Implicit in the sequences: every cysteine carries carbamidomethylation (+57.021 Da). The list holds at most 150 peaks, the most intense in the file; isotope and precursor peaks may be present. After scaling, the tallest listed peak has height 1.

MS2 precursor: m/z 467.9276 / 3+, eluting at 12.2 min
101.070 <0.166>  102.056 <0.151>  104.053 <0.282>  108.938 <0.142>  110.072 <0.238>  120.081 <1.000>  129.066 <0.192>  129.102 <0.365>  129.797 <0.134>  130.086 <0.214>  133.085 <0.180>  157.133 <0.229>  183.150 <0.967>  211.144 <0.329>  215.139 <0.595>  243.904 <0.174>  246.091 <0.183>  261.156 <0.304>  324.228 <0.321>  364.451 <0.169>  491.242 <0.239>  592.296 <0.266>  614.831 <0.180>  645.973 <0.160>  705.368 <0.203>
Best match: EIPIIMITTEGGK
ID confidence: fairly confident
Molecular formula: C62H108N14O20S
Calculated monoisotopic mass: 1400.7585 Da
Error: +1.8 ppm
Bond coverage: 4 of 12
Source protein: Chemotaxis protein CheY1 (cheY1, P71403)
Position in protein: 76-88
Measured neutral mass: 1400.761 Da
Peak labels: 261.16 is y3+, 491.24 is y5+, 592.30 is y6+, 705.37 is y7+, 129.10 is y1-H2O+, 130.09 is y1-NH3+, 102.06 is a1+, 215.14 is a2+, 324.23 is internal IPI, 104.05 is M immonium

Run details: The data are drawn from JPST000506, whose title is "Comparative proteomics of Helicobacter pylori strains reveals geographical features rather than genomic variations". Sample conditions: organism: Helicobacter pylori. Digest: trypsin.